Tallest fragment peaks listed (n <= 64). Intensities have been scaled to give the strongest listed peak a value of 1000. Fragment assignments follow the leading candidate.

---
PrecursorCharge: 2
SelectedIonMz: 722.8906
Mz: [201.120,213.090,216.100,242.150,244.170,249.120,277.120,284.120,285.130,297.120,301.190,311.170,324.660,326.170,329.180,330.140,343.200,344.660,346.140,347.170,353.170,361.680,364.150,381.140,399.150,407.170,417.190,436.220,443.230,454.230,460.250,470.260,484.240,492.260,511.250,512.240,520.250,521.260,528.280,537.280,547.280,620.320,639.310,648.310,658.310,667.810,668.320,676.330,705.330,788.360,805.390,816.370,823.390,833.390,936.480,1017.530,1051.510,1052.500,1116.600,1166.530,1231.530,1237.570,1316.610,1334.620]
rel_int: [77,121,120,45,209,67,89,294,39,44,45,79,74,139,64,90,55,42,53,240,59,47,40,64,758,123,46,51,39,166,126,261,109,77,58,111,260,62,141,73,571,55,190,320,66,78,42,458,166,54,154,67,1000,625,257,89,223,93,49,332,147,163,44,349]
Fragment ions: y2 244.170, y4 470.260, y9 1017.530, y10 1116.600, b2 216.100, b3 329.180, b3-H2O 311.170, a3 301.190
Likeliest peptide: NTLVGYDLVPEPK
Probability correct: 90%
Molecular formula: C66H105N15O21; Bond coverage: 5 of 12; Organism: Rattus norvegicus; Residues the ladder does not order: N1-T2, G5-V9, P10-E11, P12-K13

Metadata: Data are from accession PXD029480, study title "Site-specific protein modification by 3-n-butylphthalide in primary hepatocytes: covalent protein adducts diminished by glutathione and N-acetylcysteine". The sample is from Rattus norvegicus. Proteolytic enzyme: trypsin. Data were collected on Q Exactive HF-X.